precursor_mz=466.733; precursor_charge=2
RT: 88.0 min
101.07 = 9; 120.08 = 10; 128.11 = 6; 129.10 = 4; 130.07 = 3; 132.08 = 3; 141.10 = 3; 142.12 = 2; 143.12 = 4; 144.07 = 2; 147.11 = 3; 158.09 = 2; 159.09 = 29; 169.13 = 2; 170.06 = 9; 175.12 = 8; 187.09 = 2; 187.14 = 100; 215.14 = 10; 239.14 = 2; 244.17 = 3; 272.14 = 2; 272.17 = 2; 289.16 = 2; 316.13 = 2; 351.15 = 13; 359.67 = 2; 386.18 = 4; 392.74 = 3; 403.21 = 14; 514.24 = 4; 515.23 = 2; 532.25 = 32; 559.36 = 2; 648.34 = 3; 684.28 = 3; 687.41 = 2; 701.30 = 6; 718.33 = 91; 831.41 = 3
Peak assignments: 175.12 -> y1 +R, 289.16 -> y2 +N, 403.21 -> y3 +N, 532.25 -> y4 +E, 718.33 -> y5 +W, 359.67 -> y5++, 831.41 -> y6 +L, 215.14 -> b2 +TL, 158.09 -> y1-NH3, 272.14 -> y2-NH3, 386.18 -> y3-NH3, 514.24 -> y4-H2O, 515.23 -> y4-NH3, 701.30 -> y5-NH3, 351.15 -> y5-NH3++, 187.14 -> a2, 316.13 -> internal WE, 159.09 -> Imm-W
Call: TLWENNR (0.99)
Molecular formula: C40H61N13O13; Intensity explained: 80%; Bond coverage: 6 of 6; Neutral mass: 931.451 Da; Cleavage: one end was not made by the enzyme

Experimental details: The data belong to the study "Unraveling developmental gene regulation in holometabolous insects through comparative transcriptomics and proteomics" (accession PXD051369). Sample source (organism): Bombyx mori. Sample details: material: whole animal; time: pupa, day 3 post-pupation; stage: pupa. Proteins were cut into peptides with trypsin. The instrument in this experiment was Orbitrap Exploris 480; ions were fragmented by HCD.